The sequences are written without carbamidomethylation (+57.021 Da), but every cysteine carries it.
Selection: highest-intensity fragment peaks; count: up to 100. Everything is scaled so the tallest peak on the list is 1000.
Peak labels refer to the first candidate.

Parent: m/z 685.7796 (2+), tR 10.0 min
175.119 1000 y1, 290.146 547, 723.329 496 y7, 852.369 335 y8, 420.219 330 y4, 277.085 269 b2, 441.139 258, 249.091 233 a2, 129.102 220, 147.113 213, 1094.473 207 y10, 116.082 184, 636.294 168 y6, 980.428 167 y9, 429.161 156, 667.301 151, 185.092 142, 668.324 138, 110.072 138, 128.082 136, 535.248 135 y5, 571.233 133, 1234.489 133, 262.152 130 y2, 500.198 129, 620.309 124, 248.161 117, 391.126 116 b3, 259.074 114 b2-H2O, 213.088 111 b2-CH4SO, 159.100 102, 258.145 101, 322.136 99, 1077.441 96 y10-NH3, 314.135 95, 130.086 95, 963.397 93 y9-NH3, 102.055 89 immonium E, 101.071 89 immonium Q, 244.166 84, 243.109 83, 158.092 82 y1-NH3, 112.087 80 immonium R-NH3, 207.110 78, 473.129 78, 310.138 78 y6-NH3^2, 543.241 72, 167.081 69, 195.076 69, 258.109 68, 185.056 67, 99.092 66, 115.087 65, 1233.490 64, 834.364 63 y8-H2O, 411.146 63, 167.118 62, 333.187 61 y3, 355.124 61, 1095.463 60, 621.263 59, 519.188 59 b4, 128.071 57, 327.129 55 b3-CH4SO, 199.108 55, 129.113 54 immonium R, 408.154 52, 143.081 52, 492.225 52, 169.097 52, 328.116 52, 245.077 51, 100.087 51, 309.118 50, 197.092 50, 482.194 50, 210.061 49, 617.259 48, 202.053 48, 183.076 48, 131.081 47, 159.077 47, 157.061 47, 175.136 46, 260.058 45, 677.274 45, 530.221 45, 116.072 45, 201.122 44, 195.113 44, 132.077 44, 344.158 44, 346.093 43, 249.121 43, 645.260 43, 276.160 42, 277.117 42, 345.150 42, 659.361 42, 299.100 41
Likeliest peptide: M(+15.99)ENQESTDSASR 99%
Modifications: oxidation on M1
Share of listed intensity explained: 43%
Backbone bonds with an ion: 10 of 11
From protein: Calx-beta domain-containing protein (ncx-3, G5ECW0)
Precursor neutral mass: 1369.545 Da
Stretches of unproven order: M1-E2

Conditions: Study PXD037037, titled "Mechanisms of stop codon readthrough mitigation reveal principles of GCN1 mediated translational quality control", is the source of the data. The study covers Caenorhabditis elegans and Homo sapiens. Digest: trypsin. Spectra were acquired by HCD fragmentation; the instrument was Q Exactive HF.